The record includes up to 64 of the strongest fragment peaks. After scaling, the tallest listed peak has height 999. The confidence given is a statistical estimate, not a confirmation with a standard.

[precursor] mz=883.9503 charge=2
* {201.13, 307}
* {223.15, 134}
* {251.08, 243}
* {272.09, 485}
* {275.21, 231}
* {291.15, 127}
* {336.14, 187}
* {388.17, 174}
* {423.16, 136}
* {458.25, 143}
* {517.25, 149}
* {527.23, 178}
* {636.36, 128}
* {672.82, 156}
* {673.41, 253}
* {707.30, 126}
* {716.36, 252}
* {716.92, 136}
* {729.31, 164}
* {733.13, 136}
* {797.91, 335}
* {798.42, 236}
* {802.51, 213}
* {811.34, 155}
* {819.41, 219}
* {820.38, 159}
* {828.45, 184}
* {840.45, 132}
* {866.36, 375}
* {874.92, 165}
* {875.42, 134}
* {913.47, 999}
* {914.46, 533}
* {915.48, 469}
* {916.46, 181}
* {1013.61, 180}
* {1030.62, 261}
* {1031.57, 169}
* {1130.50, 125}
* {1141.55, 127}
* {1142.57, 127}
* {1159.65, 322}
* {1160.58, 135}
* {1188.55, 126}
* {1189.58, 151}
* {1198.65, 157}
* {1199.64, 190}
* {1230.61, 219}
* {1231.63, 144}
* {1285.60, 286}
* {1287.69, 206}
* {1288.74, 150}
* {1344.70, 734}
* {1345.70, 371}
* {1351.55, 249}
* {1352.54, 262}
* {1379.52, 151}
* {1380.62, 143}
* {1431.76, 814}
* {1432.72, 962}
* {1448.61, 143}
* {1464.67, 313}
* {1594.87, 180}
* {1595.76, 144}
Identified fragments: y2 +KK = 275.21, y3 +L = 388.17, y4 +E = 517.25, y5 +R = 673.41, y6 +E = 802.51, y8 +DL = 1030.62, y9 +E = 1159.65, y10 +A = 1230.61, y11 +G = 1287.69, y12 +G = 1344.70, y12 2+ = 672.82, y13 +S = 1431.76, y13 2+ = 716.36, y14 +Y = 1594.87, y14 2+ = 797.91, b3 +TAY = 336.14, b4 +S = 423.16, b13 = 1379.52, y9-NH3 = 1142.57, p-H2O 2+ = 874.92, y8 isotope = 1031.57, y9 isotope = 1160.58, y10 isotope = 1231.63, y11 isotope = 1288.74, y12 isotope = 1345.70, b13 isotope = 1380.62, y14 isotope = 1595.76
Best candidate: TAYSGGAEDLERELKK
Reliability: very high, 99%
Also possible: none found
Molecular formula: C75H123N21O28
Theoretical neutral mass: 1765.8846 Da
Mass error: +0.8 ppm
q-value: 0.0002
Protein match: RNA-binding motif protein, X-linked 2 (RBMX2, Q9Y388)
Taxon: Homo sapiens
Residues whose order the peaks leave open: T1-A2, D9-L10

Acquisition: Sample: Homo sapiens. The sample: strain: HEK293A; material: cells; genotype: co-transfected NTD-RRP1B and CTD-PP1g split TurboID; treatment: biotin labeling; time: 4 h biotin labeling; extract: streptavidin affinity purification, on-bead digestion. Protein digestion was performed with trypsin. Mass spectrometer: LTQ Orbitrap. Fragmentation method: HCD. Fragment m/z values are accurate only to about 0.5.